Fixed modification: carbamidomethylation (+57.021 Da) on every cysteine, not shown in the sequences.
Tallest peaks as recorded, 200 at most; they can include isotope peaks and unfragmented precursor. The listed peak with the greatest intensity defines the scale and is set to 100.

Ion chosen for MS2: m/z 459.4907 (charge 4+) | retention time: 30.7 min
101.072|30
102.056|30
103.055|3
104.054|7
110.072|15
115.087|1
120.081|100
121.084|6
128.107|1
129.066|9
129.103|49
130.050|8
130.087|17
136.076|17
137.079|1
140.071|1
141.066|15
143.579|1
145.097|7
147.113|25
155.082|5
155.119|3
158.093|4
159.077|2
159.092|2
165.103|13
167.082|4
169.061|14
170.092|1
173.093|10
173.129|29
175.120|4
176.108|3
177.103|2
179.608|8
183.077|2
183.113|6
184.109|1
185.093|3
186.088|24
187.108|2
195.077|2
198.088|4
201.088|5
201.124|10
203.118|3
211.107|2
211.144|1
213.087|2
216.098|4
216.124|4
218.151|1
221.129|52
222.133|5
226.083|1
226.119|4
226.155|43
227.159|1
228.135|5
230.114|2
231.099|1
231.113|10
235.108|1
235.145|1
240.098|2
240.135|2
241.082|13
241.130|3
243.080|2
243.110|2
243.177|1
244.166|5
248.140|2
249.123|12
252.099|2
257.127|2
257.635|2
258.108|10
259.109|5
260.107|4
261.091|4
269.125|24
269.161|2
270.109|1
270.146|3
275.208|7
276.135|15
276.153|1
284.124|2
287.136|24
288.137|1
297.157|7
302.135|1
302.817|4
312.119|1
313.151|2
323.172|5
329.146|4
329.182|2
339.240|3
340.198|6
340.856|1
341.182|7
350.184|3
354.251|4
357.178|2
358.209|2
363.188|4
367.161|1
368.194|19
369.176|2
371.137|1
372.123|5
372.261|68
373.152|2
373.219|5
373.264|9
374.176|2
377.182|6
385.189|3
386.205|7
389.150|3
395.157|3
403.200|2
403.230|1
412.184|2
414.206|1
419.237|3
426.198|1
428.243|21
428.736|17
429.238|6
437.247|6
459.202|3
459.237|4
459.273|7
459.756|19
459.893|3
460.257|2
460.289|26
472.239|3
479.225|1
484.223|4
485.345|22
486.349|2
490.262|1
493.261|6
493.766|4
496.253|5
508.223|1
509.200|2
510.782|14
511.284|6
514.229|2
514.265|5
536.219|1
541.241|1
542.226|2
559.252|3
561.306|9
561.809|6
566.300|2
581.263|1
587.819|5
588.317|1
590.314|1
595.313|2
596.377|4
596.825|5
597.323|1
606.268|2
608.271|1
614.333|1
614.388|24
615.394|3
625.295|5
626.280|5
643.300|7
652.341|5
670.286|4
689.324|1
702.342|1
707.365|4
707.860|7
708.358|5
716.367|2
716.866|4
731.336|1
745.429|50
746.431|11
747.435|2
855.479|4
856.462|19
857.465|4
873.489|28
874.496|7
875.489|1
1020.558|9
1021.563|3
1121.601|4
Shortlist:
* ANTVQEATFQMELPKK - almost certain, 99%
PTMs: none
Elemental formula: C80H131N21O26S
Intensity explained: 74%
Cleavages seen: 14 of 15
From protein: Inter-alpha-trypsin inhibitor heavy chain H4 (ITIH4, Q14624)
Taxon: Homo sapiens
What each peak is:
120.08 → immonium F
372.26 → y3
221.13 → internal TF-CO
745.43 → y6
129.10 → y1-H2O
226.16 → internal PK
102.06 → immonium E
101.07 → immonium Q
173.13 → internal TV-CO
873.49 → y7
147.11 → y1
269.13 → b3-H2O
614.39 → y5
287.14 → b3
186.09 → b2
485.35 → y4
428.24 → y7-H2O^2+
368.19 → b4-H2O
856.46 → y7-NH3
428.74 → y7-NH3^2+
130.09 → y1-NH3
276.14 → internal FQ
510.78 → y8^2+
169.06 → b2-NH3
249.12 → internal TF
746.43 → y6 isotope
258.11 → internal QE
231.11 → internal TF-H2O
173.09 → internal AT
201.12 → internal TV
561.31 → y9^2+
373.26 → y3 isotope
1020.56 → y8
275.21 → y2
104.05 → immonium M
386.21 → b4
874.50 → y7 isotope
643.30 → b6
145.10 → internal AT-CO
561.81 → y9^2+ isotope
429.24 → y7-NH3^2+ isotope
437.25 → y7^2+
377.18 → internal TFQ
183.11 → internal TV-H2O
511.28 → y8^2+ isotope
121.08 → immonium F isotope
625.30 → b6-H2O
652.34 → y11-H2O^2+
222.13 → internal TF-CO isotope
626.28 → b6-NH3
496.25 → b5-H2O
373.22 → y6^2+
228.14 → internal VQ
587.82 → y10-H2O^2+
155.08 → internal AT-H2O
514.27 → b5
596.83 → y10^2+
201.09 → internal EA
354.25 → y3-H2O
198.09 → internal NT-H2O
216.10 → internal NT
596.38 → y5-H2O
857.47 → y7-NH3 isotope
158.09 → a2
716.87 → y12-NH3^2+
329.15 → internal QEA
261.09 → internal ME
1121.60 → y9
260.11 → internal QM
855.48 → y7-H2O
1021.56 → y8 isotope
339.24 → internal LPK
389.15 → internal QME
615.39 → y5 isotope
716.37 → y12-H2O^2+
230.11 → internal QE-CO
357.18 → internal VQE
183.08 → internal EA-H2O
329.18 → internal TVQ
358.21 → a4
240.10 → internal QE-H2O
486.35 → y4 isotope
747.44 → y6 2nd isotope
243.08 → internal ME-H2O
369.18 → b4-NH3
284.12 → internal EAT-H2O
374.18 → internal MEL
248.14 → internal FQ-CO
340.86 → y8^3+
243.18 → y4^2+
211.14 → internal LP
302.14 → internal EAT
288.14 → b3 isotope
371.14 → internal QME-H2O
588.32 → y10-H2O^2+ isotope
508.22 → internal TFQM
270.11 → b3-NH3
536.22 → internal FQME
227.16 → internal PK isotope
597.32 → y10^2+ isotope

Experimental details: Sample origin: Homo sapiens. Sample conditions: material: blood plasma; clinical group: obesity; extract: undepleted plasma digest. The sample was digested using trypsin. Peptides were fragmented with HCD.